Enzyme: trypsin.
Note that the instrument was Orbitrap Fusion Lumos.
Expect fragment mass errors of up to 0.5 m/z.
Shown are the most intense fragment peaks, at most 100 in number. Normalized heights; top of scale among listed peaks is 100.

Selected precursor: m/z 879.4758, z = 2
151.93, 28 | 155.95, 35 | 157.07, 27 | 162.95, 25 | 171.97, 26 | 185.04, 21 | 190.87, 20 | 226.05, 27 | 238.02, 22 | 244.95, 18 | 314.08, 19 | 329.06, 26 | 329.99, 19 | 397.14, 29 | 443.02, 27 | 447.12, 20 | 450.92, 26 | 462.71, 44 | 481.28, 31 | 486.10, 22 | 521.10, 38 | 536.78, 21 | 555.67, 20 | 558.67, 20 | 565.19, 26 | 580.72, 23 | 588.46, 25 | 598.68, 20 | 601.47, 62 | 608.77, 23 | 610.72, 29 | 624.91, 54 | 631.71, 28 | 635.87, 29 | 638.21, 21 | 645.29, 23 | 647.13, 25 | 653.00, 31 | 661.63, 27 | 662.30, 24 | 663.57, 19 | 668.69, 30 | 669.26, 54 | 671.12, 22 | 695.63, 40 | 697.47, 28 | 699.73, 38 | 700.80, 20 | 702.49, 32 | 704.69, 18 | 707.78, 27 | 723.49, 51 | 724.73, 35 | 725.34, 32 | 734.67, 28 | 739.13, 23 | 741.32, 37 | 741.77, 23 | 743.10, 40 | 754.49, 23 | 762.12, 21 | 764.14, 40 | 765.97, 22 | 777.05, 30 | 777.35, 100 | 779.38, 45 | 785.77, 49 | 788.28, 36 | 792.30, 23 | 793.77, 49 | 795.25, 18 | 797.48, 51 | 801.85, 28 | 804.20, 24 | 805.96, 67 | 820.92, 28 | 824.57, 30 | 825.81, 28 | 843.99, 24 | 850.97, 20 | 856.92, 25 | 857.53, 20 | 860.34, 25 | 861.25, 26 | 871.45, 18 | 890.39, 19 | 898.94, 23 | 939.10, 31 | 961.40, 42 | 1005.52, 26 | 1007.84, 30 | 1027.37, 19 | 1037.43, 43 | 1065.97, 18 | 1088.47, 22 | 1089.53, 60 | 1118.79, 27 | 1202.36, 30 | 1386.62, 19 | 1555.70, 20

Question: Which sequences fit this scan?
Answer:
#1 AIEAGNLQALPDVTFAK - 99%

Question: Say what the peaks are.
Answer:
| m/z | ion |
|---|---|
| 185.04 | b2 |
| 314.08 | b3 |
| 481.28 | y9^2 |
| 565.19 | y5 |
| 662.30 | y6-H2O |
| 669.26 | b7 |
| 777.35 | y7 |
| 779.38 | b8-H2O |
| 797.48 | b8 |
| 843.99 | y16^2 |
| 890.39 | y8 |
| 961.40 | y9 |
| 1089.53 | y10 |

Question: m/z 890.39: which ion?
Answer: The peak at m/z 890.39 is y8: the last 8 residues (LPDVTFAK), charge 1+.

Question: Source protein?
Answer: DUF4115 domain-containing protein (H16_A2365, Q0K961), residues 64 to 80.